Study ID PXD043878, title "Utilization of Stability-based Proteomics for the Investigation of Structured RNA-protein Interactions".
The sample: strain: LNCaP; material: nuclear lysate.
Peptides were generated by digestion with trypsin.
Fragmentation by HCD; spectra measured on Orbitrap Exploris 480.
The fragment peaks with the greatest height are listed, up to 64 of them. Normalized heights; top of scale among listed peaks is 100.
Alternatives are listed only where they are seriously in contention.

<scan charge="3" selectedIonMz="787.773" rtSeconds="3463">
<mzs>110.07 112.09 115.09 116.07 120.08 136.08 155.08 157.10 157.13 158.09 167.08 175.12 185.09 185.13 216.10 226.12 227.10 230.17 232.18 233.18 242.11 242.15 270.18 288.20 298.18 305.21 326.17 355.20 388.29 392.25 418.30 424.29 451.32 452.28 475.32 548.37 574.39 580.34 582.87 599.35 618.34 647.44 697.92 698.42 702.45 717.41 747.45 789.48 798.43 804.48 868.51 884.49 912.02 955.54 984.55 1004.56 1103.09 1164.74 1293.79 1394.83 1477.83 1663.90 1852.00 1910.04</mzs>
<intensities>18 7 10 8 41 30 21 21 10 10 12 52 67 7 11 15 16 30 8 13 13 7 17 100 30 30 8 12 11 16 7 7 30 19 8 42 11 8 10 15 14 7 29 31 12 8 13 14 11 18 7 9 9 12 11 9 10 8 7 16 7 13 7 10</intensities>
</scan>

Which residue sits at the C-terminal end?
Lysine (K)

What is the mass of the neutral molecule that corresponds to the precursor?
Evaluating 3 × (m/z − 1.00728) gives 2360.297 Da.

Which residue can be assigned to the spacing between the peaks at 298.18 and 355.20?
A difference of 57.02 is observed; it matches glycine (G), residue mass 57.02.

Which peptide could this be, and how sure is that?
[Acetyl]-AALGPSSQNVTEYVVRVPK[TMTpro]
Confidence: 0.99

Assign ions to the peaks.
451.32 y1, 548.37 y2, 647.44 y3, 1164.74 y7, 582.87 y7^2, 1293.79 y8, 1394.83 y9, 697.92 y9^2, 747.45 y10^2, 804.48 y11^2, 868.51 y12^2, 912.02 y13^2, 955.54 y14^2, 185.09 b2, 298.18 b3, 355.20 b4, 167.08 b2-18, 157.10 a2, 270.18 a3, 242.11 int. GPS, 242.15 int. ALG, 112.09 imm. R-17, 136.08 imm. Y, 305.21 cleaved tag, 698.42 y9^2 13C